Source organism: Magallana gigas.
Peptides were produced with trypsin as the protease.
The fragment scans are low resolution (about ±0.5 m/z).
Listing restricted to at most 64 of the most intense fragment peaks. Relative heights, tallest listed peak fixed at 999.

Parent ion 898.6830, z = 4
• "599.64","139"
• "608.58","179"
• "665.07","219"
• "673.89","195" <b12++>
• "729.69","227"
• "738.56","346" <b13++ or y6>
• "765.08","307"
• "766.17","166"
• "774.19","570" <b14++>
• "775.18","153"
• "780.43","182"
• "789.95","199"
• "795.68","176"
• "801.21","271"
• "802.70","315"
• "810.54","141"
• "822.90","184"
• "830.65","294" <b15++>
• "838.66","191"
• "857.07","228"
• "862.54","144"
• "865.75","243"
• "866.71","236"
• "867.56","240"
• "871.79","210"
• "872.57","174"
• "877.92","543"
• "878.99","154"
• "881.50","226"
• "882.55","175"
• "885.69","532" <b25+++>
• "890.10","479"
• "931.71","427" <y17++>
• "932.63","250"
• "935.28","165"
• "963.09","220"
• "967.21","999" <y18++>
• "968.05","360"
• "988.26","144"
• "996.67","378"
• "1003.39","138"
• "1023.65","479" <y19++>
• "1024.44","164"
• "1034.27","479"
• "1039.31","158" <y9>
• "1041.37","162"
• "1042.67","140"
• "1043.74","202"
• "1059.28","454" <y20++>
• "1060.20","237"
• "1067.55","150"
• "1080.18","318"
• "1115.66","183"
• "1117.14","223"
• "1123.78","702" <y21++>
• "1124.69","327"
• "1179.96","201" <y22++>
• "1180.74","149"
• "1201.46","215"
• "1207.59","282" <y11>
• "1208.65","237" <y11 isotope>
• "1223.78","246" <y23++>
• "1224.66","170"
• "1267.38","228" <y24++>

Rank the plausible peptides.
  ELLHIVGC[Carbamidomethyl]HSSIEAIAEEMGAHPATSIEETGFR: 0.99

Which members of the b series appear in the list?
b12, b14, b15 and b25.

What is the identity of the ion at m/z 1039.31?
m/z 1039.31 is assigned as y9, that is, the last 9 residues (TSIEETGFR), charge 1+.

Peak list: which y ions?
y9, y11, y17, y18, y19, y20, y21, y22, y23 and y24.